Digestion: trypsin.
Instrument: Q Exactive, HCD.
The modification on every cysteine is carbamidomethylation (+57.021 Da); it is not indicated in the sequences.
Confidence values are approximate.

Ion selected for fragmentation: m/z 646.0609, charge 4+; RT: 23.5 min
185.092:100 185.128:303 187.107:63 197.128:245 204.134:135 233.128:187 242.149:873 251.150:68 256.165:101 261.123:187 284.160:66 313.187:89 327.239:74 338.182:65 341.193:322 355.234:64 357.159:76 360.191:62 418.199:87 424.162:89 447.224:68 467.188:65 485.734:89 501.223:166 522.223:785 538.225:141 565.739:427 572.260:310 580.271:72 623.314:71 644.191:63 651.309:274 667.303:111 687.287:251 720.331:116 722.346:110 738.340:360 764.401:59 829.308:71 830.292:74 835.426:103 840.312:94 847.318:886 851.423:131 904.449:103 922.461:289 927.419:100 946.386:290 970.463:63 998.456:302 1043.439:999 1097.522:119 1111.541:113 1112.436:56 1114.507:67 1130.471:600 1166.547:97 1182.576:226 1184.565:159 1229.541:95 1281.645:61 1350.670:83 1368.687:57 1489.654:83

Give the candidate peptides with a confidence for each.
GIAIAAEEHLSPYVSPVCDACHGK
Certainty: almost certain, 99%

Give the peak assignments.
SP internal (185.09), IA internal (185.13), y(2)-NH3 (187.11), PV internal (197.13), y(2) (204.13), PY-CO internal (233.13), b(3) (242.15), HL internal (251.15), AIA internal (256.17), PY internal (261.12), VSP internal (284.16), a(4) (327.24), HLS internal (338.18), y(3) (341.19), b(4) (355.23), PVC internal (357.16), PYV internal (360.19), y(7)²⁺ (424.16), SPYV internal (447.22), AEEH internal (467.19), y(4) (501.22), y(9)²⁺ (522.22), y(10)²⁺ (565.74), y(5) (572.26), y(6) (687.29), y(7)-H2O (829.31), y(7)-NH3 (830.29), y(7) (847.32), y(8) (946.39), y(9) (1043.44), y(10) (1130.47), y(11) (1229.54), y(13) (1489.65)

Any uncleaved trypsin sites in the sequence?
No missed sites.

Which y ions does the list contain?
y2, y3, y4, y5, y6, y7, y8, y9, y10, y11 and y13.

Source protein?
N(4)-bis(aminopropyl)spermidine synthase (bpsA, B5Y8E1, Coprothermobacter proteolyticus), residues 59 to 82.